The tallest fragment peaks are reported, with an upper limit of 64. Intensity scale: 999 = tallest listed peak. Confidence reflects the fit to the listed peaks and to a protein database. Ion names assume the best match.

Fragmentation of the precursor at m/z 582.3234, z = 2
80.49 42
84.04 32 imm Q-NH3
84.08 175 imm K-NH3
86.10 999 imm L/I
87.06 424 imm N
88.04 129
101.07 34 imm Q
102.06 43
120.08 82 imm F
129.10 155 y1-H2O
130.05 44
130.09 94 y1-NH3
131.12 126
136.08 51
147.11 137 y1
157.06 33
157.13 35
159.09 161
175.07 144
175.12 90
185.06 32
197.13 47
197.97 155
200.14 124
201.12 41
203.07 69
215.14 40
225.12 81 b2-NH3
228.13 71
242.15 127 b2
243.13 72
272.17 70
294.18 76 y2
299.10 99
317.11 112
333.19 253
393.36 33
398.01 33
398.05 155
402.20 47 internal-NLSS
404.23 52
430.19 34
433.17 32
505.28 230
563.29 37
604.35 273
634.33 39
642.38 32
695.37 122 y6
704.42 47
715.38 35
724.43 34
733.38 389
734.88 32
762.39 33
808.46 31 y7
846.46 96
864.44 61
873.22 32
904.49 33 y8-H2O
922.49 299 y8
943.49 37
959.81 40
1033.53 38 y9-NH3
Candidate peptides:
1. LQNLSSNLFK (99%)
PTMs: none | Calculated monoisotopic mass: 1162.6346 Da | Precursor error: -2.0 ppm | Backbone bonds with an ion: 5 of 9 | Precursor neutral mass: 1162.632 Da
Probably co-isolated: DSNLEVTAWK, 2+, precursor 581.79. Ions: b2 203.07, b3 317.11, y2 333.19, y3 404.23, b4 430.19, y4 505.28, y5 604.35, y6 733.38, y7 846.46

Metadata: This one is from Schistosoma mansoni. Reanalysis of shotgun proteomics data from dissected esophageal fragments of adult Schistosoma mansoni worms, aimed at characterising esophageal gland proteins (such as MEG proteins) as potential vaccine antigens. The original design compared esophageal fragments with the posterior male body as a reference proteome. Sample conditions: material: esophageal fragment of adult worm; time: adult, 45 days after mouse infection. Protein digestion was performed with trypsin. Mass spectrometer used: Q Exactive HF.